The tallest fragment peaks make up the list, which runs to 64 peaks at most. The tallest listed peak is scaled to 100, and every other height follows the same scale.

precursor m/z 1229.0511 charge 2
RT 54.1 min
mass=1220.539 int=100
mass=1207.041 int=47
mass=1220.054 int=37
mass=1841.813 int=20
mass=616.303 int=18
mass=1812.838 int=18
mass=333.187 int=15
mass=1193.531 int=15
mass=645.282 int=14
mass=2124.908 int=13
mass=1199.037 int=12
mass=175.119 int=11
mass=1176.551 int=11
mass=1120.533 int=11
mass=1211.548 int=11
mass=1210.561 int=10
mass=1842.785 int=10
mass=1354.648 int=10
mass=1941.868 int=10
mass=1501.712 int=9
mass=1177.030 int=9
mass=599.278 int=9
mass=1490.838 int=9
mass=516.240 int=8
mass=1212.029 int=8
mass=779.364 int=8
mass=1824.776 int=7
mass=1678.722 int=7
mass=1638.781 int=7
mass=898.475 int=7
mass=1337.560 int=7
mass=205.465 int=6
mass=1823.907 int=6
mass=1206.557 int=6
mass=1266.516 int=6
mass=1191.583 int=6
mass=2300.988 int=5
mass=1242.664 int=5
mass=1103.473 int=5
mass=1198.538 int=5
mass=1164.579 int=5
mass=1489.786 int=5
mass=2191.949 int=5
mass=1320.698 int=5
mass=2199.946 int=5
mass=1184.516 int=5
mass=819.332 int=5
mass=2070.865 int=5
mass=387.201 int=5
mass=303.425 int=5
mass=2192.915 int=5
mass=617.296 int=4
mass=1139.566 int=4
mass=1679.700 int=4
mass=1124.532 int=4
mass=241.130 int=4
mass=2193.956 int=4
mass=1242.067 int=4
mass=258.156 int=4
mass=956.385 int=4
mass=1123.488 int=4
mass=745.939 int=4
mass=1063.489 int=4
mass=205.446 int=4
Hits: {"TREEEC[Propionamide]HFYAGGQVYPGEASR": "highly likely"}
Modified residues: propionamide on C6
Monoisotopic mass: 2456.0815 Da
Precursor error: +2.5 ppm
Bond coverage: 13 of 20
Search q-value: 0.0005
Source protein: Peroxiredoxin-4 (PRDX4, Q13162)
Location: 46-66
Organism: Homo sapiens
Neutral mass: 2456.088 Da
Residues whose order the peaks leave open: T1-R2, G11-V14, P16-E18, A19-S20
Explained peaks:
  175.119 y1
  333.187 y3
  616.303 y6
  779.364 y7
  1120.533 y11
  1191.583 y12
  1354.648 y13
  1501.712 y14
  1638.781 y15
  1812.838 y16
  1941.868 y17
  2070.865 y18
  2199.946 y19
  258.156 b2
  387.201 b3
  516.240 b4
  645.282 b5
  819.332 b6
  956.385 b7
  1103.473 b8
  1266.516 b9
  1337.560 b10
  1678.722 b14
  1841.813 b15
  2124.908 b18
  599.278 y6-NH3
  241.130 b2-NH3
  1824.776 b15-NH3
  1220.054 prec-H2O++
  1220.539 prec-NH3++

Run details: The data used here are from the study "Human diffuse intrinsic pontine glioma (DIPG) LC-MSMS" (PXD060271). Sample from Homo sapiens. Whole cell lysates pulled down with anti-Flag affinity gel; eluates run on SDS-PAGE, Coomassie-stained, all bands excised and in-gel digested; LC-MS/MS on Q Exactive HF; proteins searched against human UniProt at 1% FDR. Sample details: material: cells; extract: anti-Flag immunoprecipitation. Protease used: trypsin. Fragmentation was carried out by HCD, with Q Exactive HF as the instrument.